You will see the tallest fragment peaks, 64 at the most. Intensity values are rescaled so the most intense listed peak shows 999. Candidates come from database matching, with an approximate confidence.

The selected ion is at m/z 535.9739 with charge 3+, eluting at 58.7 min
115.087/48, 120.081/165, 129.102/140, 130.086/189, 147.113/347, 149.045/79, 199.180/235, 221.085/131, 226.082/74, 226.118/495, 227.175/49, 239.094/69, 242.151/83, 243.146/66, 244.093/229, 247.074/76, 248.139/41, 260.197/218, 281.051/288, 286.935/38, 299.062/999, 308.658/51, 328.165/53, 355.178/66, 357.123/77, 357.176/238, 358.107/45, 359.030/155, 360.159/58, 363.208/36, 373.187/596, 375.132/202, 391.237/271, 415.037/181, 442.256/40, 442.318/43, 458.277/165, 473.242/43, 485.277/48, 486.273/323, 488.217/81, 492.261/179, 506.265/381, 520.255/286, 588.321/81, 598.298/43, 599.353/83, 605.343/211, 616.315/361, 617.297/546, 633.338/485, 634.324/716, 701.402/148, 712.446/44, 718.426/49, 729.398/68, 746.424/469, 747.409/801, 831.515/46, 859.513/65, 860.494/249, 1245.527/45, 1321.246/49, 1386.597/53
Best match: FPQFILLLQDMLK
Conf.: 0.99
Competing matches: none
PTMs: none
Molecular formula: C78H124N16O18S
Share of listed intensity explained: 74%
Backbone bonds with an ion: 10 of 12
What each peak is: 147.113 y1 +K | 260.197 y2 +L | 391.237 y3 +M | 506.265 y4 +D | 634.324 y5 +Q | 747.409 y6 +L | 860.494 y7 +L | 373.187 b3 +FPQ | 520.255 b4 +F | 633.338 b5 +I | 746.424 b6 +L | 859.513 b7 +L | 129.102 y1-H2O | 130.086 y1-NH3 | 617.297 y5-NH3 | 308.658 y5-H2O^2+ | 355.178 b3-H2O | 616.315 b5-NH3 | 729.398 b6-NH3 | 492.261 a4 | 605.343 a5 | 718.426 a6 | 831.515 a7 | 199.180 IL-CO internal | 226.118 PQ internal | 227.175 IL internal | 242.151 LQ internal | 244.093 QD internal | 247.074 DM internal | 357.176 LQD internal | 360.159 DML internal | 375.132 QDM internal | 486.273 PQFI internal | 488.217 LQDM internal | 599.353 PQFIL internal | 120.081 imm(F)

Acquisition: The sample was prepared from Homo sapiens. The enzyme used for digestion was trypsin. Fragmented using HCD.